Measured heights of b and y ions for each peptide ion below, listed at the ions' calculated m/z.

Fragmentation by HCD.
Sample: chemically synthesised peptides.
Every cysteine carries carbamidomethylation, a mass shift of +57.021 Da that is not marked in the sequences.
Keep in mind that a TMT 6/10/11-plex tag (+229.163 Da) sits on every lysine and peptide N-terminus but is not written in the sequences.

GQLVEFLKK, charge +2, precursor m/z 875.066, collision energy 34
287.192;38 = b1,
376.276;98 = y1,
415.250;91 = b2,
497.347;28 = y4++,
528.334;100 = b3,
561.868;15 = y5++,
611.402;15 = y6++,
627.403;99 = b4,
667.944;17 = y7++,
687.431;66 = b8++,
731.974;17 = y8++,
733.534;67 = y2,
756.445;87 = b5,
846.618;37 = y3,
903.514;48 = b6,
993.686;64 = y4,
1016.598;35 = b7,
1122.729;61 = y5,
1221.797;46 = y6,
1334.881;20 = y7,
1373.856;21 = b8

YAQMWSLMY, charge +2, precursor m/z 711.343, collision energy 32
182.081;16 = y1,
313.122;27 = y2,
393.234;8 = b1,
464.271;8 = b2,
592.329;64 = b3,
723.370;92 = b4,
909.449;32 = b5,
996.481;100 = b6,
1109.565;42 = b7

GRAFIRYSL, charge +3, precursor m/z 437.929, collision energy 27
132.102;74 = y1,
219.134;58 = y2,
222.150;100 = b2++,
257.669;19 = b3++,
287.192;6 = b1,
326.195;3 = y5++,
331.203;14 = b4++,
382.197;4 = y3,
387.745;22 = b5++,
399.729;6 = y6++,
443.293;10 = b2,
465.795;12 = b6++,
538.298;32 = y4,
547.327;4 = b7++,
590.843;4 = b8++,
651.382;30 = y5,
798.451;14 = y6,
869.488;16 = y7

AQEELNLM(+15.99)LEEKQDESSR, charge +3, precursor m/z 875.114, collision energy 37
175.119;41 = y1,
262.151;10 = y2,
301.207;43 = b1,
349.183;43 = y3,
429.266;31 = b2,
478.226;100 = y4,
539.788;25 = y7++,
558.308;33 = b3,
593.253;14 = y5,
604.309;22 = y8++,
668.831;8 = y9++,
687.351;67 = b4,
721.311;12 = y6,
725.373;12 = y10++,
800.435;35 = b5,
914.478;47 = b6,
1027.562;14 = b7,
1033.517;4 = y15++,
1073.559;2 = b14++,
1078.569;6 = y7,
1174.598;2 = b8,
1207.612;6 = y8,
1225.112;2 = b17++,
1336.654;4 = y9

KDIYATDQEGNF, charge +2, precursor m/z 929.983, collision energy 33
166.086;5 = y1,
280.129;8 = y2,
337.151;2 = y3,
466.193;2 = y4,
575.847;12 = b6++,
587.428;8 = b1,
594.252;2 = y5,
633.361;100 = b7++,
697.390;26 = b8++,
702.455;23 = b2,
761.911;23 = b9++,
790.422;11 = b10++,
815.539;8 = b3,
847.443;10 = b11++,
978.602;9 = b4,
1049.640;7 = b5,
1150.687;2 = b6,
1265.714;7 = b7,
1393.773;1 = b8

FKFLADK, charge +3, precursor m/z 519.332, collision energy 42
367.752;22 = b2++,
376.276;100 = y1,
377.239;21 = b1,
441.286;31 = b3++,
491.303;23 = y2,
497.828;20 = b4++,
533.347;8 = b5++,
562.340;40 = y3,
590.379;13 = y6++,
590.860;32 = b6++,
675.424;20 = y4,
734.497;4 = b2,
822.492;16 = y5,
881.565;4 = b3,
994.649;2 = b4,
1180.713;3 = b6

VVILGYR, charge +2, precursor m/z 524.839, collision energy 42
175.119;92 = y1,
329.239;66 = b1,
338.182;7 = y2,
395.204;14 = y3,
428.307;100 = b2,
508.288;15 = y4,
541.391;89 = b3,
621.372;17 = y5,
654.475;25 = b4,
711.497;42 = b5,
720.440;40 = y6

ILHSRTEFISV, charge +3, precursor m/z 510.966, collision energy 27
118.086;13 = y1,
205.118;41 = y2,
343.254;2 = b1,
456.338;2 = b2,
533.814;13 = b7++,
607.348;82 = b8++,
663.890;100 = b9++,
707.406;45 = b10++

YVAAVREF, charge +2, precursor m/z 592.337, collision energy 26
166.086;23 = y1,
393.234;43 = b1,
445.276;94 = b6++,
492.302;42 = b2,
509.798;100 = b7++,
563.339;28 = b3,
621.336;9 = y5,
634.376;60 = b4,
692.373;42 = y6,
733.445;43 = b5,
791.441;78 = y7

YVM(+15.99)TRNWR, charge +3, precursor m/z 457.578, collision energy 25
175.119;100 = y1,
393.234;33 = b1,
475.241;67 = y3,
492.302;100 = b2,
505.768;67 = b6++,
598.808;100 = b7++

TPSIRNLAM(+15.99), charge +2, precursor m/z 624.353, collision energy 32
166.053;16 = y1,
237.090;15 = y2,
331.218;100 = b1,
392.748;20 = b5++,
449.769;21 = b6++,
459.247;3 = y8++,
506.311;26 = b7++,
515.303;15 = b3,
541.830;80 = b8++,
620.318;2 = y5,
628.387;23 = b4,
784.488;2 = b5,
820.435;3 = y7,
898.531;2 = b6,
917.487;96 = y8,
1082.652;4 = b8